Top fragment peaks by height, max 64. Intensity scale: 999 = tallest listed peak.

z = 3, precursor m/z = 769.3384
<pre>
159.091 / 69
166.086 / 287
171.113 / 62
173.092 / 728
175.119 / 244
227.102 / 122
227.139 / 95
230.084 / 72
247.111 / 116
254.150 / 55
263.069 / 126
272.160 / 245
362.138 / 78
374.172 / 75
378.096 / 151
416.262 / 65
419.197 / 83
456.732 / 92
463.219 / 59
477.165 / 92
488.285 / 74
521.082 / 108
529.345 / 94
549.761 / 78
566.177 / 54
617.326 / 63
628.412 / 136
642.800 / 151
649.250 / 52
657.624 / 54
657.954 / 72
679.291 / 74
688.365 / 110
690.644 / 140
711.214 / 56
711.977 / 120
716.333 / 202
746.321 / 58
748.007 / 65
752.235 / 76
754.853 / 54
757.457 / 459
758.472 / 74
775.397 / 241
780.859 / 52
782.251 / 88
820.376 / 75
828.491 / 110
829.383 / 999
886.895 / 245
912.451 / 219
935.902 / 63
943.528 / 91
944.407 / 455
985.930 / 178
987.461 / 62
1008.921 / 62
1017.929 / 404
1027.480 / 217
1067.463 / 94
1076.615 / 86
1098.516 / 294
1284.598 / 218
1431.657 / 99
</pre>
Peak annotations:
175.119 y1 +R
488.285 y4 +LAE
617.326 y5 +E
688.365 y6 +A
775.397 y7 +S
912.451 y8 +H
456.732 y8 2+
1027.480 y9 +D
1098.516 y10 +A
549.761 y10 2+
1284.598 y11 +W
642.800 y11 2+
1431.657 y12 +F
716.333 y12 2+
780.859 y13 2+ +E
829.383 y14 2+ +P
886.895 y15 2+ +D
944.407 y16 2+ +D
1017.929 y17 2+ +M[Oxidation]
1067.463 y18 2+ +V
711.977 y18 3+
173.092 b2 +TA
272.160 b3 +V
419.197 b4 +M[Oxidation]
649.250 b6 +DD
820.376 y14-H2O 2+
935.902 y16-NH3 2+
985.930 y17-CH4SO 2+
1008.921 y17-H2O 2+
254.150 b3-H2O
748.007 precursor-CH4SO 3+
171.113 AV internal
227.102 PE internal
247.111 VM[Oxidation] internal
263.069 M[Oxidation]D internal
362.138 VM[Oxidation]D internal
374.172 PEF internal
378.096 M[Oxidation]DD internal
477.165 VM[Oxidation]DD internal
159.091 imm W
Rank 1: TAVM[Oxidation]DDPEFWADHSAELAER
Confidence: very high, 99%
PTMs: oxidation on M4; Monoisotopic mass: 2304.9957 Da; Error: -1.0 ppm; Matched intensity: 74%; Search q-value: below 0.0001; From protein: Polyamine ABC trasnporter, periplasmic polyamine-binding protein (Pden_2151, A1B3Z9); Species: Paracoccus denitrificans; Order not shown by the fragments: T1-A2, L17-E19

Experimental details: The sample material stems from Paracoccus denitrificans SD1. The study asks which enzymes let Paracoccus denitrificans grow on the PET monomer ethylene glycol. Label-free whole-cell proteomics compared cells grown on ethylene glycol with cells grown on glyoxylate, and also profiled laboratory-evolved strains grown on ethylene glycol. The sample: material: cells. Protein digestion was performed with trypsin. Spectra from Orbitrap Exploris 480, fragmentation method HCD.